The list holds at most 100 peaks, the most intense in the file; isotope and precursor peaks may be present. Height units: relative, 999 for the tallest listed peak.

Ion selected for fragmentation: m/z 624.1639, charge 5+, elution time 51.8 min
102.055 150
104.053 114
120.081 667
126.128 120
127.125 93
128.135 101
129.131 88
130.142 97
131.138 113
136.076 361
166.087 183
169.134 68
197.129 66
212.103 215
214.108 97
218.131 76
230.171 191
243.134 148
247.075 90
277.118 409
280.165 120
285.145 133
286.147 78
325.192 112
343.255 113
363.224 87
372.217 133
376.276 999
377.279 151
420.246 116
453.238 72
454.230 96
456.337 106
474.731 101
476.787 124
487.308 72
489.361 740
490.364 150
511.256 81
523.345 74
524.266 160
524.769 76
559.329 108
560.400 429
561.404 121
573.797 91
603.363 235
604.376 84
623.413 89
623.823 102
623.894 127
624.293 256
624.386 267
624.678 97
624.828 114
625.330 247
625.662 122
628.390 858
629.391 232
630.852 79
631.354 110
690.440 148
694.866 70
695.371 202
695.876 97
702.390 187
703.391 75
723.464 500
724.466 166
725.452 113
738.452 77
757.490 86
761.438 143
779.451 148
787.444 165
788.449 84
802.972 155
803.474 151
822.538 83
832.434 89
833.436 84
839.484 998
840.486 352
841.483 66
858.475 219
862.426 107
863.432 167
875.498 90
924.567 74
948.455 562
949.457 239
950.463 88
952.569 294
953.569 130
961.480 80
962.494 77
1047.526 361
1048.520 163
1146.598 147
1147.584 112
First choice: (tmt)-ISELDAFLK(tmt)EPALNEANLSNLK(tmt)
How sure: confident, 99%
Alternatives: n/a
Mods: a TMT 6/10/11-plex tag on the N-terminus, a TMT 6/10/11-plex tag on K9 and a TMT 6/10/11-plex tag on K22 | Monoisotopic mass: 3115.7738 Da | Explained intensity: 27% | Cleavages seen: 9 of 21 | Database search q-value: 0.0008 | Protein match: Proteasome activator complex subunit 1 (Psme1, Q63797) | Residues: 37-58 | Species: Rattus norvegicus | Observed mass: 3115.783 Da
Annotation: 102.055 imm. E, 120.081 imm. F, 126.128 reporter, 127.125 reporter, 128.135 reporter, 129.131 reporter, 130.142 reporter, 131.138 reporter, 230.171 intact tag, 343.255 b1, 376.276 y1, 377.279 y1 13C, 489.361 y2, 490.364 y2 13C, 559.329 b3, 690.440 y4, 738.452 b9 2+, 787.444 b5, 788.449 b5 13C, 802.972 b10 2+, 803.474 b10 2+ 13C, 858.475 b6

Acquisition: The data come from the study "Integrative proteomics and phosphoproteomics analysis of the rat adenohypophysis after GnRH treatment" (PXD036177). organism=Rattus norvegicus. Sample details: material: adenohypophysis; multiplexed conditions: negative control and GnRH (gonadorelin) treated. Digestion of the proteins employed trypsin. For these measurements the instrument was Q Exactive HF and fragmentation was done by HCD.